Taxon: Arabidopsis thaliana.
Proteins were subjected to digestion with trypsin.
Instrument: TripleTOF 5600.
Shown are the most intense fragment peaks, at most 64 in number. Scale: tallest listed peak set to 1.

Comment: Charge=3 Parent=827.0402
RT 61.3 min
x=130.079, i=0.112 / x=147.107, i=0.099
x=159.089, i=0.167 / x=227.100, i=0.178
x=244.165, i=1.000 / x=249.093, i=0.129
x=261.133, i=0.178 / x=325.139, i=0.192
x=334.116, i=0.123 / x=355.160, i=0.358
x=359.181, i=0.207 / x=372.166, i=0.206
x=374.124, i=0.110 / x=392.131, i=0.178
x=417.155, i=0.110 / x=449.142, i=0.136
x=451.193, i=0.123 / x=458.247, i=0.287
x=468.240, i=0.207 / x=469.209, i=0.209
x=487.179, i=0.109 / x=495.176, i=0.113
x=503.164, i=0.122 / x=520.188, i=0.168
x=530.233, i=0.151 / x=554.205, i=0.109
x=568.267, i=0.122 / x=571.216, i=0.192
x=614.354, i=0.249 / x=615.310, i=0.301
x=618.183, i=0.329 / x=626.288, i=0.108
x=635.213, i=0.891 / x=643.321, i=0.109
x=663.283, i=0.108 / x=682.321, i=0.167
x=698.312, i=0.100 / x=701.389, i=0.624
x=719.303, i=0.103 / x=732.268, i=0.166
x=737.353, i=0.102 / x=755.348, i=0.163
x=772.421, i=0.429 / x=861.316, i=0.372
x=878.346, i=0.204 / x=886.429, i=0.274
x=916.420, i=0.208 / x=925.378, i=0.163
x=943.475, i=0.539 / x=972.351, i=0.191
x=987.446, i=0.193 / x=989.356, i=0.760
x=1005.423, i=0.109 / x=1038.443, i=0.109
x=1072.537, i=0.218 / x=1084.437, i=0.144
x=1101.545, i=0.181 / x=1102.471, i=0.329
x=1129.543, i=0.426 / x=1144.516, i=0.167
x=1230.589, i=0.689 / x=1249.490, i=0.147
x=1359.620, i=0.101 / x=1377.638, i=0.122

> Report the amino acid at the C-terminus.
K = lysine.

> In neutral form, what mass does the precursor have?
2478.099 Da, i.e. (m/z − 1.00728) × 3.

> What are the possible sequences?
1. WGM[Oxidation]EDPEQLM[Oxidation]TGEGNASGVVDPK: 98%

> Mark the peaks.
ion	m/z
y2	244.165
b5	635.213
b8	989.356
y13	1230.589
y7	701.389
y10	943.475
y8	772.421
y12	1129.543
b7	861.316
int(PEQ)	355.160
b9	1102.471
y6	614.354
y11	1072.537
b5-CH4SO	571.216
b8-NH3	972.351
b4	520.188
imm W	159.089
b6	732.268
b10	1249.490
b9-H2O	1084.437
int(M[Oxidation]T)	249.093
y14	1377.638
y15-NH3^2+	737.353
y14-H2O	1359.620

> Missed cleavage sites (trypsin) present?
Count: 0.

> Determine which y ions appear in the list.
y2, y6, y7, y8, y10, y11, y12, y13 and y14.